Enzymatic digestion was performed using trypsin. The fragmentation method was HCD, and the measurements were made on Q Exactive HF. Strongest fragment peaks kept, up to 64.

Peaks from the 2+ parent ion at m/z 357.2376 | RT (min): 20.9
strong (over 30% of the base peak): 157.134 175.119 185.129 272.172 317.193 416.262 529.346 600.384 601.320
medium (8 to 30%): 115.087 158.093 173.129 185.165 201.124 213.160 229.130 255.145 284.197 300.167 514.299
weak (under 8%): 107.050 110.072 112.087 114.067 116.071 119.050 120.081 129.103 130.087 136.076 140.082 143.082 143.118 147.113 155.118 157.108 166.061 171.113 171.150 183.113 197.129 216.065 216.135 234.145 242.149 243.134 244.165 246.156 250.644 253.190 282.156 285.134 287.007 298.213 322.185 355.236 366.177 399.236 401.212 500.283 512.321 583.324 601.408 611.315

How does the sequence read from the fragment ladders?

In neutral form, the 2+ precursor at m/z 357.2376 has a mass of 712.461 Da.

y ions, from the C-terminus, starting at water plus a proton (19.018):
y1 175.119: +156.101 = R
y2 246.156: +71.037 = A
y3 317.193: +71.037 = A
y4 416.262: +99.069 = V
y5 529.346: +113.084 = L/I
y6 600.384: +71.038 = A
Difference between MH+ and the last y ion: 113.08 = L/I

For the b series, read from the N-terminus and start from a proton (1.007):
b2 185.129: +184.122 = a gap, perhaps A + L/I
b3 298.213: +113.084 = L/I

IAIVAAR is the matched peptide, and its calculated mass is 712.460 Da. The steps do not tell L from I, so the letters chosen there are not shown by the ladders.

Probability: 99%
Ion assignments: immonium R-17 at 112.087, internal AA-28 at 115.087, internal AA at 143.082, internal VA-28 at 143.118, y1-18 at 157.108, a2 at 157.134, y1-17 at 158.093, internal VA at 171.113, y1 at 175.119, b2 at 185.129, internal IV-28 at 185.165, internal IV at 213.160, y2-17 at 229.130, internal VAA at 242.149, y2 at 246.156, internal AIV at 284.197, b3 at 298.213, y3-17 at 300.167, y3 at 317.193, internal AIVA at 355.236, y4-17 at 399.236, y4 at 416.262, y5-17 at 512.321, y5 at 529.346, y6 at 600.384